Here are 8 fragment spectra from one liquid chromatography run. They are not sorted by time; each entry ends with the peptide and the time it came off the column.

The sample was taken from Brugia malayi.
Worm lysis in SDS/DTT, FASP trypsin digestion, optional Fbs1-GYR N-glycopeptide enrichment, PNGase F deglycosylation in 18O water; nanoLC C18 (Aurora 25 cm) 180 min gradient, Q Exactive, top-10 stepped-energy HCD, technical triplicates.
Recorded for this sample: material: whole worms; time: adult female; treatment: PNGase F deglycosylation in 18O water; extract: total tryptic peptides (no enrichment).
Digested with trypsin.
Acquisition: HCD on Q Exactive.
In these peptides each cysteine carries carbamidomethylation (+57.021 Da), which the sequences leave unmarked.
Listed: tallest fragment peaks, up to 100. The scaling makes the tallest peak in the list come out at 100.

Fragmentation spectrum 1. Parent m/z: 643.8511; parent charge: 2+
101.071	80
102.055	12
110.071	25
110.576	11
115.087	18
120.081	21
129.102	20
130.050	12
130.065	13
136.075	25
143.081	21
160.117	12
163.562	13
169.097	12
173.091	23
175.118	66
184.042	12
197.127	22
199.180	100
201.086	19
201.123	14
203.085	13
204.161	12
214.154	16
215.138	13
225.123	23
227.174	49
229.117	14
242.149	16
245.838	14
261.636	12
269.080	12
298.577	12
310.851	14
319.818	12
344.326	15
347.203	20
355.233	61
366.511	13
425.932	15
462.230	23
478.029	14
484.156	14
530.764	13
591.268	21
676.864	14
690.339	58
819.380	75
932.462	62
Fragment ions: 101.071 [imm Q], 102.055 [imm E], 173.091 [AT internal], 175.118 [y1], 199.180 [a2], 201.123 [EV-CO internal], 214.154 [LQ-CO internal], 227.174 [b2], 229.117 [EV internal], 242.149 [LQ internal], 347.203 [y3], 355.233 [b3], 462.230 [y4], 530.764 [y9++], 591.268 [y5], 690.339 [y6], 819.380 [y7], 932.462 [y8]
Match: LLQLEVEDATR
Certainty: high, 99%
Next best: none
Retention time: 67.6 min

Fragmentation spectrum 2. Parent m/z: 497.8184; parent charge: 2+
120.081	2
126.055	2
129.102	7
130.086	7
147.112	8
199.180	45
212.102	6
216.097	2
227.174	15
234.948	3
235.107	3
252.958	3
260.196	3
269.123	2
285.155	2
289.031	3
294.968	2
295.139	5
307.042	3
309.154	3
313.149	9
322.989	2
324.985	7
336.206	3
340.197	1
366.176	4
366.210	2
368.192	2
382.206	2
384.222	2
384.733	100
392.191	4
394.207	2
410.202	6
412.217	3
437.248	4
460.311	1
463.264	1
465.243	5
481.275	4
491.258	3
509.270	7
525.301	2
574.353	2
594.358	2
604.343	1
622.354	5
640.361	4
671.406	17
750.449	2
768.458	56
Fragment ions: 129.102 [y1-H2O], 130.086 [y1-NH3], 147.112 [y1], 199.180 [a2], 212.102 [PN internal], 216.097 [NT internal], 227.174 [b2], 260.196 [y2], 295.139 [PNT-H2O internal], 309.154 [PPN internal], 313.149 [PNT internal], 336.206 [y6++], 384.733 [y7++], 410.202 [PPNT internal], 412.217 [PNTV internal], 460.311 [y4], 509.270 [PPNTV internal], 525.301 [PNTVL internal], 574.353 [y5], 622.354 [PPNTVL internal], 671.406 [y6], 750.449 [y7-H2O], 768.458 [y7]
Match: IIPPNTVLK
Certainty: high, 99%
Next best: none
Retention time: 54.7 min

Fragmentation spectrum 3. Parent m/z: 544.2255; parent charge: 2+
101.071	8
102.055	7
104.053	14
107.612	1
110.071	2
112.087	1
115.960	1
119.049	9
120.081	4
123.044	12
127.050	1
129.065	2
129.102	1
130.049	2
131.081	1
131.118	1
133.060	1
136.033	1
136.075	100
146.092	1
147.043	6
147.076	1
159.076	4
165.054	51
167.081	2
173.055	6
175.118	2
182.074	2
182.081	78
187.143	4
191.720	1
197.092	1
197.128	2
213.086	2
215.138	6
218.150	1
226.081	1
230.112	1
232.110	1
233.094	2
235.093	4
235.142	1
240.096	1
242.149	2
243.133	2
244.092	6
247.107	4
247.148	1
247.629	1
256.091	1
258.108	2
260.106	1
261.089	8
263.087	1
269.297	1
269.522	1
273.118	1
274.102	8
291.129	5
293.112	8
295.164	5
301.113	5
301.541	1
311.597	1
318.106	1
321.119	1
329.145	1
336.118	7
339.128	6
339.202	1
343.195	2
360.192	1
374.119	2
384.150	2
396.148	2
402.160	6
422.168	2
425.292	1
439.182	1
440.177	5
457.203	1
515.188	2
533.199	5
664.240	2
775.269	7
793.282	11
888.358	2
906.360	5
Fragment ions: 101.071 [imm Q], 102.055 [imm E], 104.053 [imm M], 131.081 [a2], 136.075 [imm Y], 159.076 [b2], 173.055 [GD internal], 182.081 [y1], 215.138 [EI-CO internal], 232.110 [QM-CO internal], 233.094 [ME-CO internal], 235.093 [MM-CO internal], 243.133 [EI internal], 244.092 [DQ internal], 256.091 [b3-H2O], 260.106 [QM internal], 261.089 [ME internal], 263.087 [MM internal], 274.102 [b3], 295.164 [y2], 301.113 [GDQ internal], 384.150 [b4-H2O], 402.160 [b4], 515.188 [b5-H2O], 533.199 [b5], 664.240 [b6], 775.269 [b7-H2O], 793.282 [b7], 888.358 [b8-H2O], 906.360 [b8]
Match: TGDQMMEIY
Certainty: high, 99%
Next best: none
Retention time: 78.3 min

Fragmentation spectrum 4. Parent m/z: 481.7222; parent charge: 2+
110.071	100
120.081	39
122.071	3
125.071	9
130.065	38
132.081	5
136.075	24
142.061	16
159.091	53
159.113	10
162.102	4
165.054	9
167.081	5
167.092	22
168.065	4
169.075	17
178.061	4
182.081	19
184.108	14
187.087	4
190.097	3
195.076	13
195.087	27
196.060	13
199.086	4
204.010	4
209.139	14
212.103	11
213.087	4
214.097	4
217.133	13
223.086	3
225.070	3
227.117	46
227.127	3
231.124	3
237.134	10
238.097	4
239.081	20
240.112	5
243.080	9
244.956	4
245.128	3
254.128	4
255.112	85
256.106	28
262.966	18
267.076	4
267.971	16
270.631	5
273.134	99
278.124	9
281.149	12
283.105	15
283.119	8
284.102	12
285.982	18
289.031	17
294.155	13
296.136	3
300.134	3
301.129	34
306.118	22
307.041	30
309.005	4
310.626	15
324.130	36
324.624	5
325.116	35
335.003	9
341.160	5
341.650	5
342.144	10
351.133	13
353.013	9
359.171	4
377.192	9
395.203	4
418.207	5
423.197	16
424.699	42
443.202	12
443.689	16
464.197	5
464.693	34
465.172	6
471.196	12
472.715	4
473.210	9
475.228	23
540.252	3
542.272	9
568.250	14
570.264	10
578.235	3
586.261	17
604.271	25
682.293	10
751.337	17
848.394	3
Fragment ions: 110.071 [imm H], 120.081 [imm F], 136.075 [imm Y], 182.081 [y1], 184.108 [a2], 195.076 [b2-NH3], 212.103 [b2], 281.149 [y2], 294.155 [GHV internal], 306.118 [EGH-H2O internal], 324.130 [EGH internal], 341.160 [b3-H2O], 341.650 [b6++], 342.144 [b3-NH3], 359.171 [b3], 418.207 [y3], 423.197 [EGHV internal], 424.699 [y7++], 471.196 [FEGH internal], 472.715 [parent-H2O++], 473.210 [parent-NH3++], 475.228 [y4], 568.250 [PFEGH internal], 586.261 [y5-H2O], 604.271 [y5], 682.293 [b6], 751.337 [y6], 848.394 [y7]
Match: NPFEGHVY
Certainty: high, 99%
Next best: none
Retention time: 52.1 min

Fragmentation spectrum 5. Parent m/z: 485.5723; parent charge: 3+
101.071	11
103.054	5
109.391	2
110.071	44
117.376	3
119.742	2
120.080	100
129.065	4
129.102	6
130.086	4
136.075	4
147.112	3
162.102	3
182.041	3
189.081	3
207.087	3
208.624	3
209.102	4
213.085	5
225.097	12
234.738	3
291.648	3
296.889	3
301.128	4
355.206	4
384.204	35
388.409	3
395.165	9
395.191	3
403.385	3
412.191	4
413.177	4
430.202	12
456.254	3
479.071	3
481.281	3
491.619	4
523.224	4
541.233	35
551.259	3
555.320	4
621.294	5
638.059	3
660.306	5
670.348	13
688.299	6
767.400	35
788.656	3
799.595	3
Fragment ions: 101.071 [imm Q], 110.071 [imm H], 120.080 [imm F], 129.102 [y1-H2O], 130.086 [y1-NH3], 147.112 [y1], 207.087 [b2-H2O], 209.102 [HA internal], 213.085 [PD internal], 225.097 [b2], 355.206 [y3], 384.204 [y7++], 395.165 [b4-H2O], 413.177 [b4], 456.254 [y4], 523.224 [b5-H2O], 541.233 [b5], 555.320 [y5], 621.294 [PDVTHA internal], 660.306 [a6], 670.348 [y6], 688.299 [b6], 767.400 [y7]
Match: HSSTQFPDVTHAK
Certainty: high, 99%
Next best: none
Retention time: 34.2 min

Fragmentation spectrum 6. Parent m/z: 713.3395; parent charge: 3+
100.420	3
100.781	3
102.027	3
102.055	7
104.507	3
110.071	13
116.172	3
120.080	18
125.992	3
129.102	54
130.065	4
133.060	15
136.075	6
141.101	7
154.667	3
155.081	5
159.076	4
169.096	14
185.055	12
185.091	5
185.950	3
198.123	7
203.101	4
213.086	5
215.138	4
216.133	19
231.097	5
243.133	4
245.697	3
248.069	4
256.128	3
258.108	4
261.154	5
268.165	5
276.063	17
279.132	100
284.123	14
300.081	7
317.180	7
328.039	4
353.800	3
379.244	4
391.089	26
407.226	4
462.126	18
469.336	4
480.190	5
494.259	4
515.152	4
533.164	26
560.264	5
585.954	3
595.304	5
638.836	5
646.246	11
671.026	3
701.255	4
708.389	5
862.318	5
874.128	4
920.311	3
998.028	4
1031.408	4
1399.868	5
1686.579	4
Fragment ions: 102.055 [imm E], 136.075 [imm Y], 141.101 [PA-CO internal], 169.096 [PA internal], 185.091 [DP-CO internal], 198.123 [SK-H2O internal], 203.101 [TE-CO internal], 213.086 [DP internal], 215.138 [IT internal], 216.133 [SK internal], 231.097 [TE internal], 243.133 [EL internal], 248.069 [a2], 258.108 [DAA internal], 268.165 [PAV internal], 276.063 [b2], 279.132 [y2], 284.123 [DPA internal], 317.180 [TSK internal], 391.089 [b3], 407.226 [y3], 462.126 [b4], 494.259 [y4], 515.152 [b5-H2O], 533.164 [b5], 595.304 [y5], 638.836 [y12++], 646.246 [b6], 708.389 [y6], 862.318 [b8]
Match: DCDAAITDPAVATELTSKPY
Certainty: high, 99%
Next best: none
Retention time: 86.7 min

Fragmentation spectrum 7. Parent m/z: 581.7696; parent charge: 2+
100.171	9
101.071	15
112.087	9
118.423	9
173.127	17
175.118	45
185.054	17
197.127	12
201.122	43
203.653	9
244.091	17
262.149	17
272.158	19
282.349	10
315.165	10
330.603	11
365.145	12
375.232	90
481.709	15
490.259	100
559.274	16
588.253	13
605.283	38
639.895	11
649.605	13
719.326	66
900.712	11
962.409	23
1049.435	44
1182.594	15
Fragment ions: 112.087 [imm R-NH3], 173.127 [a2], 175.118 [y1], 201.122 [b2], 244.091 [NE internal], 262.149 [y2], 315.165 [b3], 375.232 [y3], 481.709 [y8++], 490.259 [y4], 588.253 [y5-NH3], 605.283 [y5], 719.326 [y6], 962.409 [y8], 1049.435 [y9]
Match: LSNENN(+0.98)DLSR
Certainty: high, 98%
Next best: none
Retention time: 24.7 min

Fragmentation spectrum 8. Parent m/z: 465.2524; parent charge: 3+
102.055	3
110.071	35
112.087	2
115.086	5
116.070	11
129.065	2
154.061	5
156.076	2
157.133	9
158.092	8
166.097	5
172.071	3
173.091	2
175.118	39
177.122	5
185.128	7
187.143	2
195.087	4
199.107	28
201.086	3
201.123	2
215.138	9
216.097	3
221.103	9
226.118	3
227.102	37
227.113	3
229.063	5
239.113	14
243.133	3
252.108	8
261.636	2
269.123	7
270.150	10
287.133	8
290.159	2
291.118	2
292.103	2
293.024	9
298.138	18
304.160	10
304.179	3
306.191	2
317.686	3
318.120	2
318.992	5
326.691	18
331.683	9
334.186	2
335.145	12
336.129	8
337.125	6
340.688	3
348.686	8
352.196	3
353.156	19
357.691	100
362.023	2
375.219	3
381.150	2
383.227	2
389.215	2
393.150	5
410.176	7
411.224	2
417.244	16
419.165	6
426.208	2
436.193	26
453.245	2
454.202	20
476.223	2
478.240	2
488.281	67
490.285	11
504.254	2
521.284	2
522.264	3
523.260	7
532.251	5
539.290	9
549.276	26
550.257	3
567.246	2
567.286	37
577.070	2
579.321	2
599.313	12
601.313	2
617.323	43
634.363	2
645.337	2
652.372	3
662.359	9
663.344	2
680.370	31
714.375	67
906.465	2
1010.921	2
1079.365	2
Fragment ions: 102.055 [imm E], 110.071 [imm H], 112.087 [imm R-NH3], 157.133 [AL-CO internal], 158.092 [y1-NH3], 173.091 [EA-CO internal], 175.118 [y1], 185.128 [AL internal], 187.143 [TL-CO internal], 199.107 [PE-CO internal], 201.086 [EA internal], 215.138 [TL internal], 216.097 [b2], 221.103 [HT-H2O internal], 227.102 [PE internal], 239.113 [HT internal], 243.133 [LE internal], 252.108 [NH internal], 287.133 [y2-NH3], 298.138 [PEA internal], 304.160 [y2], 331.683 [b6-H2O++], 334.186 [HTL-H2O internal], 335.145 [b3-H2O], 336.129 [b3-NH3], 340.688 [b6++], 348.686 [y6-H2O++], 352.196 [HTL internal], 353.156 [b3], 357.691 [y6++], 389.215 [b7++], 411.224 [LPEA internal], 417.244 [y3], 426.208 [a4], 436.193 [b4-H2O], 454.202 [b4], 488.281 [y4], 539.290 [a5], 549.276 [b5-H2O], 550.257 [b5-NH3], 567.286 [b5], 599.313 [y5-H2O], 601.313 [b11-H2O++], 617.323 [y5], 652.372 [a6], 662.359 [b6-H2O], 663.344 [b6-NH3], 680.370 [b6], 714.375 [y6], 906.465 [b8]
Match: TNHTLLPEALER
Certainty: high, 99%
Next best: none
Retention time: 56.6 min